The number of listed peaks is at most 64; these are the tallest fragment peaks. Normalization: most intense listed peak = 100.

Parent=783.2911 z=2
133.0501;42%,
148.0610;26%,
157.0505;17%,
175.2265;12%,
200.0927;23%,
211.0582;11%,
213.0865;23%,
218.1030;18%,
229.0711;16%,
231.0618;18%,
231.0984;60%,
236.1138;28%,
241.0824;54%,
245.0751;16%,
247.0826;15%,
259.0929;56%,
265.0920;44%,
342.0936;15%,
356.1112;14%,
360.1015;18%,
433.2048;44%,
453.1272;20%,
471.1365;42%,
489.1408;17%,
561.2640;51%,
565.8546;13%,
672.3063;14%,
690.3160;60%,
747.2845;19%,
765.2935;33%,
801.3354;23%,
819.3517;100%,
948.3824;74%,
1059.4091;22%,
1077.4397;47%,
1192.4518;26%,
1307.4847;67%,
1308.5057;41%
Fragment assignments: 148.0610 -> y1; 433.2048 -> y3; 561.2640 -> y4; 690.3160 -> y5; 819.3517 -> y6; 948.3824 -> y7; 1077.4397 -> y8; 1192.4518 -> y9; 1307.4847 -> y10; 259.0929 -> b2; 489.1408 -> b4; 672.3063 -> y5-H2O; 801.3354 -> y6-H2O; 1059.4091 -> y8-H2O; 241.0824 -> b2-H2O; 356.1112 -> b3-H2O; 471.1365 -> b4-H2O; 231.0984 -> a2; 231.0618 -> int DD; 245.0751 -> int ED; 342.0936 -> int EDD-H2O; 360.1015 -> int EDD
Sequences that fit:
1. EEDDEEEEQREE | 99%
PTMs: none | Calculated monoisotopic mass: 1564.5649 Da | Error: +1.8 ppm | Backbone bonds with an ion: 9 of 11 | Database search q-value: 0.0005 | Measured neutral mass: 1564.568 Da | Cleavage: one end was not made by the enzyme | Residues whose order the peaks leave open: R10-E11

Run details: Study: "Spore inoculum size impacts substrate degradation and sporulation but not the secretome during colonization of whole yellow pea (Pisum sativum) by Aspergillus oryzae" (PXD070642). The study's record names Lathyrus oleraceus and Aspergillus oryzae RIB40. Sample details: material: aqueous extract of colonized pea; time: 7 days; medium: whole yellow pea (solid-state fermentation). The peptides result from digestion with trypsin. MS instrument: Orbitrap Exploris 480.